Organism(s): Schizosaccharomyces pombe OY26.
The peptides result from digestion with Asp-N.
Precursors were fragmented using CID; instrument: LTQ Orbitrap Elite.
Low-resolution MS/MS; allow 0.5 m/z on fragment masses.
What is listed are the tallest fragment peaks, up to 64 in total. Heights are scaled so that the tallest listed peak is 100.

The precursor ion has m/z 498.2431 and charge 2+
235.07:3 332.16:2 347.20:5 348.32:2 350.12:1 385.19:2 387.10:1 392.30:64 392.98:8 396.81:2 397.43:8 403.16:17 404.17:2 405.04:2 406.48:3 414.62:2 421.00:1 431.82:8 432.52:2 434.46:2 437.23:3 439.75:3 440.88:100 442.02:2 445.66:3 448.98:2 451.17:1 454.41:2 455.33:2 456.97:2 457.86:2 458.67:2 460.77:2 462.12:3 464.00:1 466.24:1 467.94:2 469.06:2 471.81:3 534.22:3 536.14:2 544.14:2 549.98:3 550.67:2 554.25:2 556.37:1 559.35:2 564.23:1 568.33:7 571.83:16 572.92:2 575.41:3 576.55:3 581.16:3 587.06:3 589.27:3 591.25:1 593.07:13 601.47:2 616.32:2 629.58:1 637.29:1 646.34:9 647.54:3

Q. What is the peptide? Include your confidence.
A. DPHALDAEK (prob. 99%)

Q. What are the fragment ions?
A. y3 (347.20), y6 (646.34), y7 2+ (392.30), y8 2+ (440.88), b5 (534.22), y8-H2O 2+ (431.82), b4-H2O (403.16), b4-H2O M+1 (404.17), y6 M+1 (647.54)

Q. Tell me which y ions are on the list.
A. y3, y6, y7 and y8.

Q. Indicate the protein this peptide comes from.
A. Heat shock protein 90 homolog (swo1, P41887), residues 53 to 61.

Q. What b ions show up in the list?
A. b5.